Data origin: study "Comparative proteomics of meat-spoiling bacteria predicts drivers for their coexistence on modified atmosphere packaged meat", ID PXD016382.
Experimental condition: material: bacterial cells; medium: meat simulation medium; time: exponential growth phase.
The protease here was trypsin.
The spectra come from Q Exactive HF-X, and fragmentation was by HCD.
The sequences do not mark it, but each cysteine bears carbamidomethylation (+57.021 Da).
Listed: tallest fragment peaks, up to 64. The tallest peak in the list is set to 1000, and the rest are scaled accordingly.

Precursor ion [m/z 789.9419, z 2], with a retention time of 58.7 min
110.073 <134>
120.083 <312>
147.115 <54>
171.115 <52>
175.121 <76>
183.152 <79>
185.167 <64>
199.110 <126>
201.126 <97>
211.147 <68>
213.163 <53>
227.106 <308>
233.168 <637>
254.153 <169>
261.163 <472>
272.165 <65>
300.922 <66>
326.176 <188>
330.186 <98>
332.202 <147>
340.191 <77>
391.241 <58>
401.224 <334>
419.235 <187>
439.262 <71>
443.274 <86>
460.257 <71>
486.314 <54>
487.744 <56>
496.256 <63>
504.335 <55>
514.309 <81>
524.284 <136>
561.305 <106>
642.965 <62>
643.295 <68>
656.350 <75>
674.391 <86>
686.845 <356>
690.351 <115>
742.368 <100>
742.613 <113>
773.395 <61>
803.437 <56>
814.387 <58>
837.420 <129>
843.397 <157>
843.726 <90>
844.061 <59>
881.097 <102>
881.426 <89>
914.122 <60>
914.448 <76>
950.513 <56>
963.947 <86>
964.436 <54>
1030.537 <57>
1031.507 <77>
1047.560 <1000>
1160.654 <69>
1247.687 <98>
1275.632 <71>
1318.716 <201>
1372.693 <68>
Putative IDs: {"FIASLPFELTNAQK": "99%"}
Modifications: none
Monoisotopic mass: 1577.8453 Da
Precursor error: +15.1 ppm
Explained intensity: 56%
Bond coverage: 10 of 13
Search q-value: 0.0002
Observed mass: 1577.869 Da
Peak identities: y1 at 147.12 | y4 at 460.26 | y5 at 561.31 | y6 at 674.39 | y7 at 803.44 | y8 at 950.51 | y9 at 1047.56 | y9++ at 524.28 | y10 at 1160.65 | y11 at 1247.69 | y12 at 1318.72 | b2 at 261.16 | b3 at 332.20 | b4 at 419.24 | y9-NH3 at 1030.54 | b4-H2O at 401.22 | b5-H2O at 514.31 | a2 at 233.17 | a4 at 391.24 | LP-CO internal at 183.15 | SL internal at 201.13 | LP internal at 211.15 | IAS-H2O internal at 254.15 | IAS internal at 272.17 | immonium F at 120.08